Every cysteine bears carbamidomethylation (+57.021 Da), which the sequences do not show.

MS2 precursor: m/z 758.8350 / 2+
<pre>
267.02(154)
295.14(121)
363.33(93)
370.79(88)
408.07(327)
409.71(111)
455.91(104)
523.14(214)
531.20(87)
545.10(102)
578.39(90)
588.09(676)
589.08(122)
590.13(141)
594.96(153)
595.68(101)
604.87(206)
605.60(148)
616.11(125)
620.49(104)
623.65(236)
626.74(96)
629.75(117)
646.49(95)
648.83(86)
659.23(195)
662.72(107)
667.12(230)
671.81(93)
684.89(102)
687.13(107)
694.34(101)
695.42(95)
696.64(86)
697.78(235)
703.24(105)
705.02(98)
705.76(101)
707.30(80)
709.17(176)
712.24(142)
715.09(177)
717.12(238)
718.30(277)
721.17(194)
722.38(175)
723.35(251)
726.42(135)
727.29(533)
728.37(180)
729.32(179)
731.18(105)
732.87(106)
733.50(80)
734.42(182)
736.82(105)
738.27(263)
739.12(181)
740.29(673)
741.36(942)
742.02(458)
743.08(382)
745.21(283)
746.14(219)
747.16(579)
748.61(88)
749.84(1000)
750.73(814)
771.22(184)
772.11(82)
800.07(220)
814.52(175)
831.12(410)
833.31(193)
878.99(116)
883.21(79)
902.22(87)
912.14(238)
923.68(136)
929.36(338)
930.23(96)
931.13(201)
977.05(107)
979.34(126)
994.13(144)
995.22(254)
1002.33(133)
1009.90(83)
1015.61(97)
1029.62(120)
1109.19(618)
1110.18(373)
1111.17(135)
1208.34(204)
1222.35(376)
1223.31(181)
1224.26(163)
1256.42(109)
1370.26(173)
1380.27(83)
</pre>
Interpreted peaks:
m/z 588.09: y5
m/z 717.12: y6 +E
m/z 831.12: y7 +N
m/z 994.13: y8 +Y
m/z 1109.19: y9 +D
m/z 1222.35: y10 +I
m/z 408.07: b3 +M(+15.99)FI
m/z 523.14: b4 +D
m/z 800.07: b6 +YN
m/z 929.36: b7 +E
m/z 1370.26: b11
m/z 912.14: b7-NH3
m/z 267.02: a2
m/z 749.84: p-H2O²⁺
m/z 589.08: y5 isotope
m/z 930.23: b7 isotope
m/z 1110.18: y9 isotope
m/z 1223.31: y10 isotope
Peptide matches:
1. M(+15.99)FIDYNEPQTDK	99%
Modifications: oxidation on M1
Elemental formula: C66H97N15O24S
Calculated mass: 1515.6552 Da
Precursor mass error: +0.2 ppm
Explained intensity: 28%
Cleavages seen: 7 of 11
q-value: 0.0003
Protein: Aconitate hydratase (KP509_10G044400, A0A8T2TYH3)
Position in protein: 433-444
Species: Ceratopteris richardii
Precursor neutral mass: 1515.655 Da

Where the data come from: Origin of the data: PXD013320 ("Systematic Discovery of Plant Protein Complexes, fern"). Organism: Ceratopteris richardii. The sample: run type: fraction series; material: frond extract; extract: native extract, size exclusion chromatography. Cleavage enzyme: trypsin. Which instrument? Orbitrap Fusion. Fragments were measured at unit resolution, so match them within 0.5 m/z.